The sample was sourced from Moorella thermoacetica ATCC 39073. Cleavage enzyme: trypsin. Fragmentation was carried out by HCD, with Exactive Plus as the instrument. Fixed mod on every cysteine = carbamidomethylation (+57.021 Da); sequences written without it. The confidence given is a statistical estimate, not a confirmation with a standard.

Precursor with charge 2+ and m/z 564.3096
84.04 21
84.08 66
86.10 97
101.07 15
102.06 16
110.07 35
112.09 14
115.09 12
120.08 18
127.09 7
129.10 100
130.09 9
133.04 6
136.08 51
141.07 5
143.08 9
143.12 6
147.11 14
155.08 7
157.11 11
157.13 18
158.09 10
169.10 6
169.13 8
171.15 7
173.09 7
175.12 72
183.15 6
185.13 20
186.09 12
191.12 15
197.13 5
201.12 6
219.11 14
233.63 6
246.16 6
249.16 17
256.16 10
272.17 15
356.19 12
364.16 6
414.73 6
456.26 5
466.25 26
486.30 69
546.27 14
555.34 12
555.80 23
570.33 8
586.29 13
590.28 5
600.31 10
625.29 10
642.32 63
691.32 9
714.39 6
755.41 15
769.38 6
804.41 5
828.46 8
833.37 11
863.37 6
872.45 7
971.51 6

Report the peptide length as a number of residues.
10 residues.

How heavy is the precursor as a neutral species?
Evaluating 2 × (m/z − 1.00728) gives 1126.605 Da.

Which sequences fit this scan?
{"RVAEADLPTR": "99%"}

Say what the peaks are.
84.04 -> imm(E-H2O) | 86.10 -> imm(L/I) | 102.06 -> imm(E) | 112.09 -> imm(R-NH3) | 157.11 -> y1-H2O | 158.09 -> y1-NH3 | 175.12 -> y1 | 356.19 -> y3-NH3 | 456.26 -> b4 | 486.30 -> y4 | 555.80 -> parent-NH3^2 | 625.29 -> b6-NH3 | 642.32 -> b6 | 755.41 -> b7 | 872.45 -> y8 | 971.51 -> y9

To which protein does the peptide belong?
Riboflavin biosynthesis protein RibBA (ribBA, Q2RK05), residues 211 to 220 (other genes whose proteins hold it: 1).

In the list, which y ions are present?
y1, y4, y8 and y9.

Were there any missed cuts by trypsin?
The count is 1, after R1.

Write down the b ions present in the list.
b4, b6 and b7.